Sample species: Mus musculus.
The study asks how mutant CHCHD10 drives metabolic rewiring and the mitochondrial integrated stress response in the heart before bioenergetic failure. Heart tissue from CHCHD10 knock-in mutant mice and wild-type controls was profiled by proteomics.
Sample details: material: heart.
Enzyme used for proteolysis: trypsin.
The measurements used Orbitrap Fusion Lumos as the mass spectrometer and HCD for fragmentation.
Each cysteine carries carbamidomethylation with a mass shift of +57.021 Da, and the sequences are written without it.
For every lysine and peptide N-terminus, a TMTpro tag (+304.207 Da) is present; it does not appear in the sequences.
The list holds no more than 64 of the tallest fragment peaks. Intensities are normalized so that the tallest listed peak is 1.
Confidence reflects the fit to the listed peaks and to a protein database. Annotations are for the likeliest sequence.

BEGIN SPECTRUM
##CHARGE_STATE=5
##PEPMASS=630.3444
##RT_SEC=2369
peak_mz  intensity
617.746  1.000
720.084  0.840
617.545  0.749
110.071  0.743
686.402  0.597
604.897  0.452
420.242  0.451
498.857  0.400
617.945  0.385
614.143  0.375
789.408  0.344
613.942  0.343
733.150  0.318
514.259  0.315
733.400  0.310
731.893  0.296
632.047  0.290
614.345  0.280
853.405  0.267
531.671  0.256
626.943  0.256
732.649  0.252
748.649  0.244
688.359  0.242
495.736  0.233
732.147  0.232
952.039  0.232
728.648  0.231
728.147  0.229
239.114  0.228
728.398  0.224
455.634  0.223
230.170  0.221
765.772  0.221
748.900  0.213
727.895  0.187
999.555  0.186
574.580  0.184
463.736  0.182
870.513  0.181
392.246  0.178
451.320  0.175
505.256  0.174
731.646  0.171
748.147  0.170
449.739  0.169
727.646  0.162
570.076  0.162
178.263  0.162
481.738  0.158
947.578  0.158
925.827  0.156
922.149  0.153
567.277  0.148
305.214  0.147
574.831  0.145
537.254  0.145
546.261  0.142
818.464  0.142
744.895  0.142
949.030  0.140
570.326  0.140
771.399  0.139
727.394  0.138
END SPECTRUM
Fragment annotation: 451.32 -> y(1); 498.86 -> y(3)^2; 604.90 -> y(5)^2; 455.63 -> y(6)^3; 531.67 -> y(8)^3; 632.05 -> y(11)^3; 686.40 -> y(12)^3; 720.08 -> y(13)^3; 765.77 -> y(14)^3; 818.46 -> y(16)^3; 420.24 -> b(1); 567.28 -> b(2); 853.41 -> b(5); 495.74 -> b(6)^2; 546.26 -> b(7)^2; 688.36 -> b(4)-CH4SO; 789.41 -> b(5)-CH4SO; 537.25 -> b(7)-H2O^2; 392.25 -> a(1); 617.55 -> precursor-CH4SO^5; 626.94 -> precursor-NH3^5; 514.26 -> internal ELDR; 110.07 -> H immonium; 305.21 -> tag ion; 617.75 -> precursor-CH4SO^5 isotope; 617.95 -> precursor-CH4SO^5 2nd isotope
Ranking:
1. DM(ox)QGTHTYTAELDRPDIKK	high
PTMs: oxidation on M2 | Molecular formula: C118[13C]21H226N30[15N]6O43S | Theoretical neutral mass: 3146.6852 Da | Bond coverage: 12 of 18 | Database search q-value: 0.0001 | Observed mass: 3146.686 Da | Order taken from the database: G4-T5, T9-E11, L12-D13, P15-D16, I17-K18